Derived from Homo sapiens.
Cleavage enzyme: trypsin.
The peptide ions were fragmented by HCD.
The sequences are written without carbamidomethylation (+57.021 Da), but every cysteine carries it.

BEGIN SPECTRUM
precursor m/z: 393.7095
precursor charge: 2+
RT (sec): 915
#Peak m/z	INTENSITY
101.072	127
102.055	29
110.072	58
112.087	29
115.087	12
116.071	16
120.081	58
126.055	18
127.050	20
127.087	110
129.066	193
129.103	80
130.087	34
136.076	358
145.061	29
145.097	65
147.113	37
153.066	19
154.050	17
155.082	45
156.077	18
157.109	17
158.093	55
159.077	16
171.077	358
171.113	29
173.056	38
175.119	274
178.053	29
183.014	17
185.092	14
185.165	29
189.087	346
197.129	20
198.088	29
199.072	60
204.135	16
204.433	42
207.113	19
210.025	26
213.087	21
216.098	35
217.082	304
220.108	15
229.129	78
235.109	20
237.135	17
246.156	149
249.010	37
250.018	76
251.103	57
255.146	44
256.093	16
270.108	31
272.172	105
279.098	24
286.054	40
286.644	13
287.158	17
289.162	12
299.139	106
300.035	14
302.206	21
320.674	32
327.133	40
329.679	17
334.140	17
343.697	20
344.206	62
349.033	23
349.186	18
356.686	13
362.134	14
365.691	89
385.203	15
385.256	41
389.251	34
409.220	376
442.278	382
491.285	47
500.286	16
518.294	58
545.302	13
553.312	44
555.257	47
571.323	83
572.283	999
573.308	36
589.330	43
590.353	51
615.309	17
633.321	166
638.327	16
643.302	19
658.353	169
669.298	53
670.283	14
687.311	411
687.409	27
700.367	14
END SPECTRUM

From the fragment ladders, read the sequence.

Charge 2+ and m/z 393.7095 put the neutral mass of the precursor at 785.404 Da.

With water plus a proton (19.018) as the starting point, the y ladder from the C-terminus reads:
y1 175.119: +156.101 = R
y2 272.172: +97.053 = P
y3 385.256: +113.084 = L/I
y4 442.278: +57.022 = G
y5 571.323: +129.045 = E
y6 658.353: +87.030 = S
How far from the last y ion to MH+? 128.06 = possibly Q, or A + G (order not shown)

b series, N-terminal residue first, counted from a proton (1.007):
b? 129.066: +128.059 = possibly Q, or A + G (order not shown)
b? 216.098: +87.032 = S

Putting the steps together: [128.059 Da]SEGLPR. This is not a full sequence. Any L could be I.

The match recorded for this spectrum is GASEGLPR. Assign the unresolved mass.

128.059: GA, 128.059 by calculation
Whole peptide: calculated 785.403 Da, measured 785.404.

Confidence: 0.99
Peak assignments:
| m/z | ion |
|---|---|
| 175.119 | y1 |
| 272.172 | y2 |
| 385.256 | y3 |
| 442.278 | y4 |
| 571.323 | y5 |
| 658.353 | y6 |
| 329.679 | y6^2 |
| 129.066 | b2 |
| 216.098 | b3 |
| 157.109 | y1-H2O |
| 158.093 | y1-NH3 |
| 255.146 | y2-NH3 |
| 553.312 | y5-H2O |
| 320.674 | y6-H2O^2 |
| 356.686 | y7-NH3^2 |
| 198.088 | b3-H2O |
| 327.133 | b4-H2O |
| 101.072 | a2 |
| 102.055 | Imm-E |
| 112.087 | Imm-R-NH3 |